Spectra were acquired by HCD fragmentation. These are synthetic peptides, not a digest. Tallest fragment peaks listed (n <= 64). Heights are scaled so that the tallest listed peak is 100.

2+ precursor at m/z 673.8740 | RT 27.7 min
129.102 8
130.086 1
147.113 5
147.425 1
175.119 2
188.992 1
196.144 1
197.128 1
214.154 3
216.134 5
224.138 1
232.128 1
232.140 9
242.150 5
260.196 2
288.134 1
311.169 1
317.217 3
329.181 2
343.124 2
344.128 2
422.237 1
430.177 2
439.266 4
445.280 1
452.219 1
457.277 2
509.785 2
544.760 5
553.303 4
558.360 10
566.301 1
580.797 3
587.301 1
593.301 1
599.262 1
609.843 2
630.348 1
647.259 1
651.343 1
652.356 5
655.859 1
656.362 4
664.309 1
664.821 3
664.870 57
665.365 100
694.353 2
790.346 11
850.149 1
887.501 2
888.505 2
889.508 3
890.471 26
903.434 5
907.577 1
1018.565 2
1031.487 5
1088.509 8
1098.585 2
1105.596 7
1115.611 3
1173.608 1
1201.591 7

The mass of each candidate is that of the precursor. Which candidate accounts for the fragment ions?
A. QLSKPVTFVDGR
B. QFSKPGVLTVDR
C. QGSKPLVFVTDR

(A)
Matched b and y fragment ions: 14 for A, 2 for B and 2 for C.

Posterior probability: 0.99
Labelled peaks: {"precursor-NH3^2": 665.365, "precursor-H2O^2": 664.870, "y8": 890.471, "y2": 232.140, "y10": 1105.596, "internal SK": 216.134, "b2": 242.150, "y10^2": 553.303, "b4-H2O": 439.266, "a2": 214.154, "b10": 1115.611, "b3": 329.181, "b10-NH3": 1098.585, "y1": 175.119, "y6": 694.353, "y11^2": 609.843, "b4": 457.277, "y9^2": 509.785, "y9": 1018.565, "b2-H2O": 224.138, "internal PV": 197.128, "b3-H2O": 311.169, "y5": 593.301}